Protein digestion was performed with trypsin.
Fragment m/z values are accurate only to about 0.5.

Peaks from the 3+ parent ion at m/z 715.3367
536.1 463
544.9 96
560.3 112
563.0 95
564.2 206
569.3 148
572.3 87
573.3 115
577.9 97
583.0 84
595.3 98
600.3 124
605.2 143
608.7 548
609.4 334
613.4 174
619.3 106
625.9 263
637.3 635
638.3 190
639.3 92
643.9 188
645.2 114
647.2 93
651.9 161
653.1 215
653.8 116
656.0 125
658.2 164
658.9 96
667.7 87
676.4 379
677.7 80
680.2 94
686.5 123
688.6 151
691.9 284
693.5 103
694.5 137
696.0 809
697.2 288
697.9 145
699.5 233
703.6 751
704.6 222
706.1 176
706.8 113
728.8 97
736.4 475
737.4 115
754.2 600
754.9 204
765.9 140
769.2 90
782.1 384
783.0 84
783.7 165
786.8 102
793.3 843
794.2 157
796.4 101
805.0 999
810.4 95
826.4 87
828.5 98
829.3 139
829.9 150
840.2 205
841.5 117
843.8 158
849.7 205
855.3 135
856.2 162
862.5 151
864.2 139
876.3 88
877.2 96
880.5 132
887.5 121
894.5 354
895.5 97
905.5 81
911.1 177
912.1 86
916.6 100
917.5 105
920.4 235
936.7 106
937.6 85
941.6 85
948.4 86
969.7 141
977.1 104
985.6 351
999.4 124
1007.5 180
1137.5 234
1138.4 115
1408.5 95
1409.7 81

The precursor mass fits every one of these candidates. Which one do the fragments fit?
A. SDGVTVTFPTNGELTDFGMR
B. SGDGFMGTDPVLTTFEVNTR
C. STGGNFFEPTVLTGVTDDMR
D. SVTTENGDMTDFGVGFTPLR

STGGNFFEPTVLTGVTDDMR, listed as C.

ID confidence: 99%
Peak labels: y(4) at 536.1; b(6) at 564.2; b(11)++ at 569.3; b(12)++ at 625.9; y(5) at 637.3; y(5) isotope at 638.3; y(12)++ at 653.1; b(13)++ at 676.4; b(14)-H2O++ at 696.0; y(6) at 736.4; y(6) isotope at 737.4; b(15)++ at 754.2; y(7) at 793.3; y(7) isotope at 794.2; b(16)++ at 805.0; b(8) at 840.2; b(17)++ at 862.5; y(8) at 894.5; y(8) isotope at 895.5; b(19)++ at 985.6; y(9) at 1007.5; b(11) at 1137.5; b(11) isotope at 1138.4; b(14) at 1408.5; b(14) isotope at 1409.7